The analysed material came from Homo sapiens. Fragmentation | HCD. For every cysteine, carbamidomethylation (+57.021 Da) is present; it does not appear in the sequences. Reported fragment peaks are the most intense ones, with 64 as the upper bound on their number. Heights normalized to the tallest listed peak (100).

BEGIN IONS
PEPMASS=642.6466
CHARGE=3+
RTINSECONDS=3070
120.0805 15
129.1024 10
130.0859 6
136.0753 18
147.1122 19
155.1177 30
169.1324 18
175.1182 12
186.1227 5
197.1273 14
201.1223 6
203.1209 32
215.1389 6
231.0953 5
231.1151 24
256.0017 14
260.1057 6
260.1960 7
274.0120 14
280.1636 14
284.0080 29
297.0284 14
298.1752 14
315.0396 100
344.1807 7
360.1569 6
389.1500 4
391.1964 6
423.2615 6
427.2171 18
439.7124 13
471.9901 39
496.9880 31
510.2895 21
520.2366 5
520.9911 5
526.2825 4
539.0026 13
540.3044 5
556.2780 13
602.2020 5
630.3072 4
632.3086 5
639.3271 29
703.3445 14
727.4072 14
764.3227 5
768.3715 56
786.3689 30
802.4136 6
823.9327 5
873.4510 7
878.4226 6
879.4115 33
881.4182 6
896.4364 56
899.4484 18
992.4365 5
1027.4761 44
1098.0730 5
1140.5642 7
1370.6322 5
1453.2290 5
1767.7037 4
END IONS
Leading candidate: VMEPVTELMQEQ[Deamidated]SYLK
Conf.: 0.99
Modified residues: deamidation on Q12 | Calculated monoisotopic mass: 1924.9162 Da | Precursor mass error: +0.9 ppm | Intensity explained: 57% | Species: Homo sapiens | Residues whose order the peaks leave open: V1-M2, P4-V5, T6-E7
Fragment annotation: 129.10 = y(1)-H2O | 130.09 = y(1)-NH3 | 136.08 = immonium Y | 147.11 = y(1) | 169.13 = internal PV-CO | 197.13 = internal PV | 201.12 = internal VT | 203.12 = a(2) | 231.10 = internal TE | 231.12 = b(2) | 260.11 = internal MQ | 260.20 = y(2) | 280.16 = internal PVT-H2O | 298.18 = internal PVT | 344.18 = internal TEL | 360.16 = b(3) | 389.15 = internal MQE | 423.26 = y(3) | 427.22 = internal EPVT | 439.71 = y(7)-H2O++ | 510.29 = y(4) | 540.30 = internal PVTEL | 556.28 = b(5) | 639.33 = y(5) | 768.37 = y(6) | 786.37 = b(7) | 878.42 = y(7)-H2O | 879.41 = y(7)-NH3 | 896.44 = y(7) | 899.45 = b(8) | 1027.48 = y(8) | 1140.56 = y(9) | 1370.63 = y(11)